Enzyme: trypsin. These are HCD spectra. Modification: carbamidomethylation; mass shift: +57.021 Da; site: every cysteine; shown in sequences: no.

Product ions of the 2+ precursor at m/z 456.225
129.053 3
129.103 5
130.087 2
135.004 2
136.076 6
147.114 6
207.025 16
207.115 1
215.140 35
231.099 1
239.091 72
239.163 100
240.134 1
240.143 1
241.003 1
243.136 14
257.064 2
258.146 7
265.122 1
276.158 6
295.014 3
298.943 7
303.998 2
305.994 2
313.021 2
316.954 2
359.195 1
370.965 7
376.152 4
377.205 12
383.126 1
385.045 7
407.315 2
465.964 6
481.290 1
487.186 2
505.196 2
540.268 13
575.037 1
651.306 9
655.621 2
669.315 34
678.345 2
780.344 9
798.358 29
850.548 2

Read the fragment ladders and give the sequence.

At charge 2+, a precursor m/z of 456.225 gives a neutral mass of 910.435 Da.

Beginning at water plus a proton (19.018), read the y ions from the C-terminus:
y1 147.114: +128.096 = K
y2 276.158: +129.044 = E
y3 377.205: +101.047 = T
y4 540.268: +163.063 = Y
y5 669.315: +129.047 = E
y6 798.358: +129.043 = E
Delta (MH+ - last y): 113.08 = L/I

The assignment is LEEYTEK, and calculation gives its mass as 910.428 Da. Note that the steps do not separate L from I.

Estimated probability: 0.99
Ion assignments:
m/z 129.103: y1-H2O
m/z 130.087: y1-NH3
m/z 136.076: immonium Y
m/z 147.114: y1
m/z 215.140: a2
m/z 231.099: TE internal
m/z 243.136: b2
m/z 258.146: y2-H2O
m/z 265.122: YT internal
m/z 276.158: y2
m/z 359.195: y3-H2O
m/z 377.205: y3
m/z 540.268: y4
m/z 651.306: y5-H2O
m/z 669.315: y5
m/z 780.344: y6-H2O
m/z 798.358: y6